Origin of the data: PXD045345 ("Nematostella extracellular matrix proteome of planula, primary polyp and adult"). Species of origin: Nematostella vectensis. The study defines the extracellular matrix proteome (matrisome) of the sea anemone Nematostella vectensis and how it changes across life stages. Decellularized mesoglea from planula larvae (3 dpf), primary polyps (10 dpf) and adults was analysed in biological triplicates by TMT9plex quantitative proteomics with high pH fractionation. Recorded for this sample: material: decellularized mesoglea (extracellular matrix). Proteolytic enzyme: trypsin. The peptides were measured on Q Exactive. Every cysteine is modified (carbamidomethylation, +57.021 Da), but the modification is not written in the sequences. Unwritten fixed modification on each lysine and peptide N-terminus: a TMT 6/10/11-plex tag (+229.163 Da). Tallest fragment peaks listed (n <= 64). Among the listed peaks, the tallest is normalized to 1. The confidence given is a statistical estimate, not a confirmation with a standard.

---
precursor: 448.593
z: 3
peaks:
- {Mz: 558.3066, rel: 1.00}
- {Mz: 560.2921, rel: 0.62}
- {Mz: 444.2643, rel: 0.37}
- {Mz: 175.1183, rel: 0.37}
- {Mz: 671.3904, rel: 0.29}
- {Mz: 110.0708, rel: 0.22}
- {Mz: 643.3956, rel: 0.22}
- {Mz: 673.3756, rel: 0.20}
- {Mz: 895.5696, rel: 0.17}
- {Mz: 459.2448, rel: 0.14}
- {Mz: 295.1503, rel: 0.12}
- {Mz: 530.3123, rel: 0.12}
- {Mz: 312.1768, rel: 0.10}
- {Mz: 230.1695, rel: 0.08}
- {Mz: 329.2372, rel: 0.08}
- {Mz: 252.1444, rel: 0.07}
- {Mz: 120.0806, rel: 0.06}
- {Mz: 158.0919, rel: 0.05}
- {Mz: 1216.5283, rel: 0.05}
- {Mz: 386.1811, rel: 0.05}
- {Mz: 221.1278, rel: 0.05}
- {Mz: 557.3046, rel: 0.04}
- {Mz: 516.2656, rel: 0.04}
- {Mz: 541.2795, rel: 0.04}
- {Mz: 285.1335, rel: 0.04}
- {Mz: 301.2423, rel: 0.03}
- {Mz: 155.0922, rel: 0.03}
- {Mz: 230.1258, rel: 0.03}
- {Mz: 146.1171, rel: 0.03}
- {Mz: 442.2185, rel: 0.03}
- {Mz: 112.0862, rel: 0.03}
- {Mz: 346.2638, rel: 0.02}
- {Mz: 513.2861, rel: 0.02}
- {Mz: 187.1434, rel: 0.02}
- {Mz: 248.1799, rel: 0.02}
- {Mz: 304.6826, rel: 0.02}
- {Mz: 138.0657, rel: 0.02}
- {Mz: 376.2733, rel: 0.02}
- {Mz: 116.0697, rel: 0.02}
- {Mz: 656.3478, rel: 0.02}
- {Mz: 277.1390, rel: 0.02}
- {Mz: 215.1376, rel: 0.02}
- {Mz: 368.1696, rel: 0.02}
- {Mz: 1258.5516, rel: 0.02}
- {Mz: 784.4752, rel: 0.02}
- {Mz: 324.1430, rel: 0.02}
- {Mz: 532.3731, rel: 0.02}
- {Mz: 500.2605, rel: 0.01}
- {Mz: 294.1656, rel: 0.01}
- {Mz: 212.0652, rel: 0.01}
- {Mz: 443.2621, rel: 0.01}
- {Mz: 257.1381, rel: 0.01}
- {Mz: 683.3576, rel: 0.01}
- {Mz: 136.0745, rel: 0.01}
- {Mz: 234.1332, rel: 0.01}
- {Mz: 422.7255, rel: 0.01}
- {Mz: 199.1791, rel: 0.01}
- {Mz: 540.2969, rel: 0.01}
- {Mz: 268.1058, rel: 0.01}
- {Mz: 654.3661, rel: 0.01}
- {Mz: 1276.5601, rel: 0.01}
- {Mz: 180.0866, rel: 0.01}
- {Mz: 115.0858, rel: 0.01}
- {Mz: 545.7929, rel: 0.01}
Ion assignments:
y1 +R	175.1183
y2 +H	312.1768
y3 +F	459.2448
y3^2	230.1258
y4 +T	560.2921
y5 +I	673.3756
b1 +V	329.2372
b2 +D	444.2643
b3 +N	558.3066
b4 +I	671.3904
b5 +I	784.4752
y1-NH3	158.0919
y2-H2O	294.1656
y2-NH3	295.1503
y3-NH3	442.2185
y5-NH3	656.3478
b3-H2O	540.2969
b3-NH3	541.2795
b4-NH3	654.3661
a1	301.2423
a3	530.3123
a4	643.3956
internal IT-CO	187.1434
internal IT	215.1376
internal FH-CO	257.1381
internal FH	285.1335
internal TFH-H2O	368.1696
internal TFH	386.1811
H immonium	110.0708
R-NH3 immonium	112.0862
F immonium	120.0806
whole tag	230.1695
Suggested sequence: VDNIITFHR
Confidence: high, 99%
Also possible: nothing close
Mods: only the fixed ones
Backbone bonds with an ion: 8 of 8
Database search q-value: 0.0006
Protein match: Uncharacterized protein (NEMVEDRAFT_v1g232575, A7S1M3)
Residues the ladder does not order: none